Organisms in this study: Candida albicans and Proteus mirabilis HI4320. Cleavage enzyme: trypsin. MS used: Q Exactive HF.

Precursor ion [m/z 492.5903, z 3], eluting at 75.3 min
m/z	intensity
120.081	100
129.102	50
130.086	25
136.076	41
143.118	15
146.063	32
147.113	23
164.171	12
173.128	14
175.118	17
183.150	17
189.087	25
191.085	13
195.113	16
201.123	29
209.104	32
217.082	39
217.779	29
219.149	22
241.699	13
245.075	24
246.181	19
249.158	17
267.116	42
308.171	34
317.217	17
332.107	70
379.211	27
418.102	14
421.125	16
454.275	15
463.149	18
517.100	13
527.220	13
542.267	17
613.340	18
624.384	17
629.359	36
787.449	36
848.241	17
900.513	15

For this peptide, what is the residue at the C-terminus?
Lysine, symbol K.

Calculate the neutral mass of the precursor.
1474.749 Da, from (m/z − 1.00728) × 3.

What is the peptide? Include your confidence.
#1 MSEDIIYGIHAVK - secure, 99%

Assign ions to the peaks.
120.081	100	?
129.102	50	y(1)-H2O
130.086	25	y(1)-NH3
136.076	41	imm(Y)
143.118	15	?
146.063	32	?
147.113	23	y(1)
164.171	12	?
173.128	14	?
175.118	17	?
183.150	17	?
189.087	25	?
191.085	13	a(2)
195.113	16	?
201.123	29	?
209.104	32	?
217.082	39	?
217.779	29	?
219.149	22	?
241.699	13	?
245.075	24	?
246.181	19	y(2)
249.158	17	?
267.116	42	?
308.171	34	internal GIH
317.217	17	y(3)
332.107	70	internal SED
379.211	27	internal GIHA
418.102	14	?
421.125	16	?
454.275	15	y(4)
463.149	18	b(4)
517.100	13	?
527.220	13	?
542.267	17	?
613.340	18	?
624.384	17	y(6)
629.359	36	?
787.449	36	y(7)
848.241	17	?
900.513	15	?

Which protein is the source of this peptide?
23S rRNA (guanosine-2'-O-)-methyltransferase RlmB (rlmB, B4F274, Proteus mirabilis), residues 1 to 13.

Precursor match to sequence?
The calculated m/z is 492.5903, so the error is 0.0 ppm.

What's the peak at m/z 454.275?
The peak at m/z 454.275 comes from y(4), that is, the last 4 residues (HAVK), charge 1+.